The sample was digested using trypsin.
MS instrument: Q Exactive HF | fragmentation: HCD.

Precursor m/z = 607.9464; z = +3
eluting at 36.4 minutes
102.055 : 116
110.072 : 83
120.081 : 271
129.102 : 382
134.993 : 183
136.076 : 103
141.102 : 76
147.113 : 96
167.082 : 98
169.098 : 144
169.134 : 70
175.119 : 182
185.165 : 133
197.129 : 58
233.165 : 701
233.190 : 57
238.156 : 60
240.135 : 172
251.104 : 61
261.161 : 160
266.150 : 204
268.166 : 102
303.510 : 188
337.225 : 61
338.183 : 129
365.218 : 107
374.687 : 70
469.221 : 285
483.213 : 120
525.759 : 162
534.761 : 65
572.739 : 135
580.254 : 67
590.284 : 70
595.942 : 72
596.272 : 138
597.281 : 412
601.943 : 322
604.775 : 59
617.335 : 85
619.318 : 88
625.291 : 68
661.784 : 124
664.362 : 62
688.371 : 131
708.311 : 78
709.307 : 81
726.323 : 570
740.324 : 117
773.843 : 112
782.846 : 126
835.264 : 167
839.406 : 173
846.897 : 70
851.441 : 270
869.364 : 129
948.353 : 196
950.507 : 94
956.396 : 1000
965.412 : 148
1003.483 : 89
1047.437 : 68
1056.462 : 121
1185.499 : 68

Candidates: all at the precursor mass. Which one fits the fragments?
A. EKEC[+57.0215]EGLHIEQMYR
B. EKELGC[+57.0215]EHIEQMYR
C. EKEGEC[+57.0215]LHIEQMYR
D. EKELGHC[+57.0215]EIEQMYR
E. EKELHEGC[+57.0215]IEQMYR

Answer: E, EKELHEGC[+57.0215]IEQMYR. Matched b and y fragment ions: 8 for A, 9 for B, 9 for C, 9 for D and 11 for E.

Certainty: 99%
Matched peaks: a1+ = 102.055 | H immonium = 110.072 | Y immonium = 136.076 | y1+ = 175.119 | b2-H2O+ = 240.135 | y2+ = 338.183 | b6-H2O++ = 374.687 | y3+ = 469.221 | b8-H2O++ = 483.213 | y4-NH3+ = 580.254 | y4+ = 597.281 | parent-H2O+++ = 601.943 | b10-NH3++ = 604.775 | b5-H2O+ = 619.318 | y10++ = 661.784 | y5-H2O+ = 708.311 | y5-NH3+ = 709.307 | y5+ = 726.323 | y12-H2O++ = 773.843 | y12++ = 782.846 | y6+ = 839.406 | y13++ = 846.897 | b8-H2O+ = 965.412 | y8+ = 1056.462 | y9+ = 1185.499